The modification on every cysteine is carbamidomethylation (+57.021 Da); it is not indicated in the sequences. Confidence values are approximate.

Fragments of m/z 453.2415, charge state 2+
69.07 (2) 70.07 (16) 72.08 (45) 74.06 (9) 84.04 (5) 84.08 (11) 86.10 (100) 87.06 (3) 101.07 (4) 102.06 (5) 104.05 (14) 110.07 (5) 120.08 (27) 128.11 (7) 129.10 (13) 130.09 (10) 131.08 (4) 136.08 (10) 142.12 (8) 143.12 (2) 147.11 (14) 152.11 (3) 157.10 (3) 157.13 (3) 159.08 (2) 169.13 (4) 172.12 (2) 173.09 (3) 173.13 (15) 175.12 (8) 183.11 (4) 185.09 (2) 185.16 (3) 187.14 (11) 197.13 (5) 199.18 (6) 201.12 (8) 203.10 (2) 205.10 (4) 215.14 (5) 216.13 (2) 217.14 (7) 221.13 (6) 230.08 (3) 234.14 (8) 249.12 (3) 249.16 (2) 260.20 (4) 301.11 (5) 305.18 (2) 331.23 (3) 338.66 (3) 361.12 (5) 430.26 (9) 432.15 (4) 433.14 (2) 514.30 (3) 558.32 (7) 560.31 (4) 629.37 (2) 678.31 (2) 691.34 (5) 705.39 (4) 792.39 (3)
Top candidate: LTMNDAIK 99%
Molecular formula: C38H68N10O13S; Calculated mass: 904.4688 Da; Matched intensity: 45%; Bonds covered: 6 of 7; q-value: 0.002; Measured neutral mass: 904.468 Da; Residues the ladder does not order: N4-D5
Ion assignments:
69.07 (2) [unassigned] 70.07 (16) [unassigned] 72.08 (45) [unassigned] 74.06 (9) [imm(T)] 84.04 (5) [unassigned] 84.08 (11) [imm(K-NH3)] 86.10 (100) [imm(L/I)] 87.06 (3) [imm(N)] 101.07 (4) [unassigned] 102.06 (5) [unassigned] 104.05 (14) [imm(M)] 110.07 (5) [unassigned] 120.08 (27) [unassigned] 128.11 (7) [unassigned] 129.10 (13) [y1-H2O] 130.09 (10) [y1-NH3] 131.08 (4) [unassigned] 136.08 (10) [unassigned] 142.12 (8) [unassigned] 143.12 (2) [unassigned] 147.11 (14) [y1] 152.11 (3) [unassigned] 157.10 (3) [unassigned] 157.13 (3) [unassigned] 159.08 (2) [unassigned] 169.13 (4) [unassigned] 172.12 (2) [unassigned] 173.09 (3) [unassigned] 173.13 (15) [unassigned] 175.12 (8) [unassigned] 183.11 (4) [unassigned] 185.09 (2) [unassigned] 185.16 (3) [unassigned] 187.14 (11) [a2] 197.13 (5) [b2-H2O] 199.18 (6) [unassigned] 201.12 (8) [unassigned] 203.10 (2) [unassigned] 205.10 (4) [unassigned] 215.14 (5) [b2] 216.13 (2) [unassigned] 217.14 (7) [unassigned] 221.13 (6) [unassigned] 230.08 (3) [unassigned] 234.14 (8) [unassigned] 249.12 (3) [unassigned] 249.16 (2) [unassigned] 260.20 (4) [y2] 301.11 (5) [internal-NDA] 305.18 (2) [unassigned] 331.23 (3) [y3] 338.66 (3) [unassigned] 361.12 (5) [internal-MND] 430.26 (9) [unassigned] 432.15 (4) [internal-MNDA] 433.14 (2) [unassigned] 514.30 (3) [unassigned] 558.32 (7) [unassigned] 560.31 (4) [y5] 629.37 (2) [unassigned] 678.31 (2) [unassigned] 691.34 (5) [y6] 705.39 (4) [unassigned] 792.39 (3) [y7]

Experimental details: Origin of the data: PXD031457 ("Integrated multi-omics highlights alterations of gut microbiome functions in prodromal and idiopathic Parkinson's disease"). Sample conditions: organism: human gut metagenome; material: feces. Protease for the digest: trypsin. The peptides were measured on Q Exactive HF.